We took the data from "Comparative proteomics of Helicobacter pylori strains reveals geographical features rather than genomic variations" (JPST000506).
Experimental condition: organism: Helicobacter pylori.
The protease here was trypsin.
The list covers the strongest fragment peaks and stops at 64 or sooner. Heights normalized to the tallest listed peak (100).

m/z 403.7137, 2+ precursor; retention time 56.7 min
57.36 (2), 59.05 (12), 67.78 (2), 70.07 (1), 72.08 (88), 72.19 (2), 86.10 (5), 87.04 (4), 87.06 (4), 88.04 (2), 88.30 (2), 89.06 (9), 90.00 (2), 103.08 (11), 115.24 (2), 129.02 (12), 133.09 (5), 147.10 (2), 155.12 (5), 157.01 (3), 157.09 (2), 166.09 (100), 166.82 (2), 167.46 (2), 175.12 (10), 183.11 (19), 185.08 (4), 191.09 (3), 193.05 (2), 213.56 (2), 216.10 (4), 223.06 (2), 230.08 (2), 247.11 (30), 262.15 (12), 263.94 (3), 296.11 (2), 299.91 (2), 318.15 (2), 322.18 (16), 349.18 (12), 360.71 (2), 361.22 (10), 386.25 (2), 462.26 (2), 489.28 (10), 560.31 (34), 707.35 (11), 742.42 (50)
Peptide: VM[Oxidation]AQVSR (prob. 99%)
Elemental formula: C32H59N11O11S
Calculated mass: 805.4116 Da
Mass error: +1.5 ppm
Matched intensity: 43%
Bond coverage: 6 of 6
Protein's organism: Helicobacter pylori
Precursor neutral mass: 805.413 Da
Assigned peaks: 72.08 Imm-V, 560.31 y5, 247.11 b2, 183.11 b2-CH4SO, 262.15 y2, 707.35 y6, 489.28 y4, 175.12 y1, 361.22 y3, 318.15 b3